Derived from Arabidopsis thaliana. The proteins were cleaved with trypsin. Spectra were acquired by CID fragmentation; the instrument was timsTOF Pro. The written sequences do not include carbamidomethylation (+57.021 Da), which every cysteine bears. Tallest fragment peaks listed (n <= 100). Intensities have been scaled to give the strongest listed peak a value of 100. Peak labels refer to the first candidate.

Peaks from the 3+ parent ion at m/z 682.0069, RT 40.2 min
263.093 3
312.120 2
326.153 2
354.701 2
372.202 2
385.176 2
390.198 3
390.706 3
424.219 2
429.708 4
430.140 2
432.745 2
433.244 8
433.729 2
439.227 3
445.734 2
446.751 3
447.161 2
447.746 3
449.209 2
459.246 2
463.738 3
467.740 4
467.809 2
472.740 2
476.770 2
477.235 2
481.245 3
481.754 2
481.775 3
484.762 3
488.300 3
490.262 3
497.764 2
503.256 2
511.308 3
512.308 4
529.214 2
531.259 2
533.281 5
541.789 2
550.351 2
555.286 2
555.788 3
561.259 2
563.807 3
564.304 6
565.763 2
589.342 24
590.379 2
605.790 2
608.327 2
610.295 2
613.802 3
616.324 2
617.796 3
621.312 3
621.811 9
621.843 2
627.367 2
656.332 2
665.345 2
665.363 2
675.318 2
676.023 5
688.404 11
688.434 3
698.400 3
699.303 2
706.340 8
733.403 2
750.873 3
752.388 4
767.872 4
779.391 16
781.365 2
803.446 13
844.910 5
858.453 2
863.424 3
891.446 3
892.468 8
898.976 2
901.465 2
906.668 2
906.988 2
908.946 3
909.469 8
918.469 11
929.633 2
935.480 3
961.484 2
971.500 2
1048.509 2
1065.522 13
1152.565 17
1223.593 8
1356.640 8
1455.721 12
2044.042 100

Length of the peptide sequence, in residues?
The peptide has 18 residues.

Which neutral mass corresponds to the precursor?
2042.999 Da, obtained as 3 × (m/z − 1.00728).

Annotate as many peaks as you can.
b7++ 390.198
b9-H2O++ 481.245
b9++ 490.262
b10-NH3++ 555.286
b10-NH3++ isotope 555.788
y5+ 589.342
b5+ 608.327
b11++ 621.312
b6+ 665.345
precursor-H2O+++ 676.023
y6+ 688.404
y14-NH3++ 767.872
b7+ 779.391
y7+ 803.446
y15++ 844.910
b16-NH3++ 891.446
b8+ 892.468
y16++ 908.946
y8+ 918.469
b17++ 935.480
b9-H2O+ 961.484
y9-NH3+ 1048.509
y9+ 1065.522
y10+ 1152.565
b11-H2O+ 1223.593
b12+ 1356.640
b13+ 1455.721
precursor+ 2044.042

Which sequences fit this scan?
1. NIKHN[Deamidated]GNISFDDVTEIAR - very likely, 95%

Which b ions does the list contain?
b5, b6, b7, b8, b9, b11, b12, b13 and b17.